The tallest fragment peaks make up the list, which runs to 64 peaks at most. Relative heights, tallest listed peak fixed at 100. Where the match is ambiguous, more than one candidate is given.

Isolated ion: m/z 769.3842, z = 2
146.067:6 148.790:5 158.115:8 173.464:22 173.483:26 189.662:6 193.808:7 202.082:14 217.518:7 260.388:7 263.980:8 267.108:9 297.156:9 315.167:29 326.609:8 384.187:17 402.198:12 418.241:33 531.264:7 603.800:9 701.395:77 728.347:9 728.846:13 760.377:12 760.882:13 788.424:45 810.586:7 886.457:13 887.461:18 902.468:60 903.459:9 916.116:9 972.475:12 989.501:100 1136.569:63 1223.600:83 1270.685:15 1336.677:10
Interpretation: NSLSFSNSPSVGVSR, probability 99%
Modified residues: none
Monoisotopic mass: 1536.7532 Da
Share of listed intensity explained: 72%
Bonds covered: 8 of 14
Protein match: RNB-like protein (sts5, B6JYZ9)
Precursor neutral mass: 1536.754 Da
Labelled peaks:
  202.082 b2
  297.156 b3-H2O
  315.167 b3
  384.187 b4-H2O
  402.198 b4
  418.241 y4
  701.395 y7
  760.377 precursor-H2O++
  760.882 precursor-H2O++ isotope
  788.424 y8
  902.468 y9
  972.475 y10-NH3
  989.501 y10
  1136.569 y11
  1223.600 y12
  1336.677 y13

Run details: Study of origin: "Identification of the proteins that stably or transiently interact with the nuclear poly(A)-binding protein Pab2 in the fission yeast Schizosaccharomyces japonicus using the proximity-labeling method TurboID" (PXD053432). This one is from Schizosaccharomyces japonicus. Experimental condition: material: vegetative cells; genotype: Pab2-TurboID fusion; treatment: bait: Pab2-TurboID proximity labeling; extract: streptavidin enrichment of biotinylated proteins. Protein digestion was performed with trypsin. Mass spectrometer: Orbitrap Fusion. Fragmentation method: HCD.